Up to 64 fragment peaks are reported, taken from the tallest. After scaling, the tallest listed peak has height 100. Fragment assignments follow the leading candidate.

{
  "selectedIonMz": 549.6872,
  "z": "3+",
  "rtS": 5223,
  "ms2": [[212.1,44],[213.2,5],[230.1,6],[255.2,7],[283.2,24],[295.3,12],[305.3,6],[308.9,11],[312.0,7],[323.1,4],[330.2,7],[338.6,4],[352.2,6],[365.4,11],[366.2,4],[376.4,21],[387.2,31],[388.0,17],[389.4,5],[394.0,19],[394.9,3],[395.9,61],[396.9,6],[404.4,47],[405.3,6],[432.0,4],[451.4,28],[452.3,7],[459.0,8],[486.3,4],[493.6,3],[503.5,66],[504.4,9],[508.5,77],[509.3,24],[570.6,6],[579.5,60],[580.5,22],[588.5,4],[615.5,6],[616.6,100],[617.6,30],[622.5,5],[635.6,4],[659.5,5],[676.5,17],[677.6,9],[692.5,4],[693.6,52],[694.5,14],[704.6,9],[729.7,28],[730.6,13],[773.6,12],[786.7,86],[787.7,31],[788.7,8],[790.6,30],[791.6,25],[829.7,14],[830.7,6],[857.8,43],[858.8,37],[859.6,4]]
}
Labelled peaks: [(451.4, "y1 +K(tmtpro)"), (508.5, "y2 +G"), (579.5, "y3 +A"), (693.6, "y4 +N"), (790.6, "y5 +P"), (395.9, "y5++"), (622.5, "y10++"), (404.4, "b1 +(tmtpro)-V"), (503.5, "b2 +V"), (616.6, "b3 +L"), (729.7, "b4 +L"), (786.7, "b5 +G"), (394.0, "b5++"), (857.8, "b6 +A"), (570.6, "b9++ +PNA"), (676.5, "y4-NH3"), (376.4, "a1"), (588.5, "a3"), (405.3, "b1 isotope"), (452.3, "y1 isotope"), (504.4, "b2 isotope"), (509.3, "y2 isotope"), (580.5, "y3 isotope"), (617.6, "b3 isotope"), (677.6, "y4-NH3 isotope"), (694.5, "y4 isotope"), (730.6, "b4 isotope"), (787.7, "b5 isotope")]
Peptide: (tmtpro)-VVLLGAPNAGK(tmtpro) - 99%
Mass error: +1.3 ppm
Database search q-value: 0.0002
Protein: GTPase Era, mitochondrial (ERAL1, O75616)
Protein positions: 116-126
Measured neutral mass: 1646.040 Da
Order not fixed by the main ion series: none

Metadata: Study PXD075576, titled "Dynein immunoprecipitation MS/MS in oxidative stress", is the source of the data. Sample organism: Homo sapiens. Protein digestion was performed with trypsin. The peptide ions were fragmented by HCD; the mass spectrometer was Orbitrap Eclipse. Fragment masses are of low resolution, good to about 0.5 m/z.